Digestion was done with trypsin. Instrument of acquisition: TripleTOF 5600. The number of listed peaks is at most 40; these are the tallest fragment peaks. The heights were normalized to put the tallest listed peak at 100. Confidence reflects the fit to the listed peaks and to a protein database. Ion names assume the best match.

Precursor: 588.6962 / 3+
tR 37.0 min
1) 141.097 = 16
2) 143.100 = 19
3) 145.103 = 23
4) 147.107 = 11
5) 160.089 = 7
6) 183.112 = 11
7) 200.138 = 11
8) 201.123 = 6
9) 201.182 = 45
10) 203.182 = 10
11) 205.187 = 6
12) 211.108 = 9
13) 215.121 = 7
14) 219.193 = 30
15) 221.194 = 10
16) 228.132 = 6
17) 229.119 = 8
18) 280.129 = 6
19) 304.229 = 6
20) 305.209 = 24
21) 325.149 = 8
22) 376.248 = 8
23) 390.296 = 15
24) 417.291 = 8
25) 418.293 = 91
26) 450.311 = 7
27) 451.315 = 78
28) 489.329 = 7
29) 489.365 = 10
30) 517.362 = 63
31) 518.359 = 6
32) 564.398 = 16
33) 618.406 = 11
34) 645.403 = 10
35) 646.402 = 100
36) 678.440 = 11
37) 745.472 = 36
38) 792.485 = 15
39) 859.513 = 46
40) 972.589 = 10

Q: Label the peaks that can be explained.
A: {"451.315": "y(1) +K[+304.2054]", "564.398": "y(2) +I", "678.440": "y(3) +N", "792.485": "y(4) +N", "418.293": "b(1) +[+304.2054]-L", "517.362": "b(2) +V", "646.402": "b(3) +E", "745.472": "b(4) +V", "859.513": "b(5) +N", "972.589": "b(6) +L", "390.296": "a(1)", "489.365": "a(2)", "618.406": "a(3)", "200.138": "int(NL-CO)", "201.123": "int(VE-CO)", "211.108": "int(VE-H2O)", "228.132": "int(NL)", "229.119": "int(VE)", "305.209": "intact tag"}

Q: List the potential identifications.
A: [+304.2054]-LVEVNLNNIK[+304.2054] (confident)

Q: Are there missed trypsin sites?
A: The peptide contains none.

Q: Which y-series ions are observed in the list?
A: y1, y2, y3 and y4.